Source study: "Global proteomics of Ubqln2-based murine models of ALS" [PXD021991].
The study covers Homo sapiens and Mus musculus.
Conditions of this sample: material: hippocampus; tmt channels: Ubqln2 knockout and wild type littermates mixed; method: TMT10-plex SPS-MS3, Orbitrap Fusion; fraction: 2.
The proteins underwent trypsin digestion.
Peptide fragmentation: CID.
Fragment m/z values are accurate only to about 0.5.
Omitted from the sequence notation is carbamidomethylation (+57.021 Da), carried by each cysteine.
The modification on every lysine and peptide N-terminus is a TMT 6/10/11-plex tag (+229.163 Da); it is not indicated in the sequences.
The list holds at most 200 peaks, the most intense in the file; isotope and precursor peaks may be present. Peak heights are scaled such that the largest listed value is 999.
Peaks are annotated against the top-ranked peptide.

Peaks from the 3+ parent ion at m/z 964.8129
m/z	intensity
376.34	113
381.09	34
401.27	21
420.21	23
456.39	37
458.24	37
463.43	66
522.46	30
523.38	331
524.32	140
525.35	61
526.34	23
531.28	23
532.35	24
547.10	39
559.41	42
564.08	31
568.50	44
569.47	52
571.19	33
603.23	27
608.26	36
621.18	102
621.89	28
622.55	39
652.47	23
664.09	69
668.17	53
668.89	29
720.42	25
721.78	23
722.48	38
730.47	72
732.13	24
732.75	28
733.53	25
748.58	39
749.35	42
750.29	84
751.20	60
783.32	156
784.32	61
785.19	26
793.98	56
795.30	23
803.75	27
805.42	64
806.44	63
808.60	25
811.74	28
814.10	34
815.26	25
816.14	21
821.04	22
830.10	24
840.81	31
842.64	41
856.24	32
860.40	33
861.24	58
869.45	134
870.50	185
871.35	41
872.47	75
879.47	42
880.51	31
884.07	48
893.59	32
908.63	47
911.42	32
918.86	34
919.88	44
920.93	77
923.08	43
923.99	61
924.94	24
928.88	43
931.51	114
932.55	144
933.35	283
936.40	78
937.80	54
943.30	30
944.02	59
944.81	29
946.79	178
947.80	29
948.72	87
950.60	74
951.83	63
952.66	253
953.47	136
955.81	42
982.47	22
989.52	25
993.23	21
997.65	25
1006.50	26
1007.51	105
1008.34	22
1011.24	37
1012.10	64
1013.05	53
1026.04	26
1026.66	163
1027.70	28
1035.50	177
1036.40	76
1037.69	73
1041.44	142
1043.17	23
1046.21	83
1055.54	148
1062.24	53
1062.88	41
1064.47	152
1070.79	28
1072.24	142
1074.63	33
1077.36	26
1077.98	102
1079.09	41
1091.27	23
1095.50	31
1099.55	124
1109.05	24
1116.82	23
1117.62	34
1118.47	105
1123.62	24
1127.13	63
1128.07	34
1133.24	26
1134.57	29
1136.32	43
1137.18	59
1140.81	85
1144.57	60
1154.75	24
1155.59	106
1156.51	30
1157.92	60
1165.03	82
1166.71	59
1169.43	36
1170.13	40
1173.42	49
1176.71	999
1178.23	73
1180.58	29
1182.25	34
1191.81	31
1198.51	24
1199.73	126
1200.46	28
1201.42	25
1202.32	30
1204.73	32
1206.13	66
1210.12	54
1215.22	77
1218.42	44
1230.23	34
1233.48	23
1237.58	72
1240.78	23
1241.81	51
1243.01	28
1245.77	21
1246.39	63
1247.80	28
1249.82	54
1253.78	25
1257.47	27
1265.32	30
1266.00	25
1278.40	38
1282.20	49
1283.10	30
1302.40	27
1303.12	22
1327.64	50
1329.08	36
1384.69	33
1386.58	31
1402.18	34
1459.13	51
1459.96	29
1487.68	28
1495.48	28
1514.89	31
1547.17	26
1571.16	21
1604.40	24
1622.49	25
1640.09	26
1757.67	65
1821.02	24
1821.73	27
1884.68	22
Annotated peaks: 376.34 y1 +K, 750.29 y5, 1007.51 y7 +QE, 783.32 y12(2+), 869.45 y14(2+) +GD, 1055.54 y18(2+), 456.39 b2 +IL, 569.47 b3 +L, 870.50 b6 +VDS, 1155.59 b9 +PGM, 1327.64 b11 +GD, 1384.69 b12 +G, 1072.24 b18(2+), 1165.03 b20(2+) +EG, 1118.47 y8-NH3, 871.35 b6 M+1, 1008.34 y7 M+1, 1156.51 b9 M+1
Sequences that fit:
1. ILLVDSPGMGDGEDEQQEEGTSK (very strong, 99%)
Modifications: only the fixed ones | Monoisotopic mass: 2891.4112 Da | Error: +2.0 ppm | Intensity explained: 14% | Bond coverage: 11 of 22 | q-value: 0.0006 | From protein: General transcription factor 3C polypeptide 4 (Gtf3c4, Q8BMQ2) | Position in protein: 602-624 | Species: Mus musculus | Precursor neutral mass: 2891.417 Da